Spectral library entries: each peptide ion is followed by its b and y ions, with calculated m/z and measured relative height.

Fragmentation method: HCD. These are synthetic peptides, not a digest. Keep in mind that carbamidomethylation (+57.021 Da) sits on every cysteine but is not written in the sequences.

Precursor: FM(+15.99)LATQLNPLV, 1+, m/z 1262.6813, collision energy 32
295.111	999	b2+
328.223	352	y3+
408.195	962	b3+
479.232	609	b4+
580.280	176	b5+
821.423	306	b7+

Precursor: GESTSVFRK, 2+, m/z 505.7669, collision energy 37
147.113	757	y1+
187.071	785	b2+
274.103	105	b3+
303.214	166	y2+
318.695	151	y5++
369.219	134	y6++
412.735	165	y7++
450.282	354	y3+
477.256	59	y8++
549.351	439	y4+
636.383	999	y5+
737.430	437	y6+
824.462	913	y7+

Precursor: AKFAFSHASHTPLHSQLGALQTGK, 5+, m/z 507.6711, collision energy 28
147.113	215	y1+
200.139	507	b2+
204.134	320	y2+
217.124	52	y4++
273.666	210	y5++
305.182	759	y3+
309.184	49	y6++
337.695	24	y7++
347.208	98	b3+
362.182	86	b10+++
394.237	46	y8++
395.206	39	b7++
395.865	236	b11+++
418.238	55	y12+++
418.245	55	b4+
430.724	320	b8++
433.241	827	y4+
450.589	72	y13+++
474.240	48	b9++
484.272	36	y14+++
511.597	164	b14+++
540.607	168	b15+++
542.770	364	b10++
546.325	620	y5+
570.312	122	y11++
583.294	713	b16+++
593.294	379	b11++
617.362	376	y6+
620.988	144	b17+++
628.334	137	y18+++
639.995	997	b18+++
652.345	146	b6+
657.345	162	y19+++
663.674	623	b19+++
674.383	999	y7+
675.380	770	y13++
698.362	61	b13++
706.368	258	y20+++
725.904	62	y14++
730.047	161	y21+++
766.891	61	b14++
787.467	257	y8+
860.441	192	b8+
959.490	81	b18++
995.008	115	b19++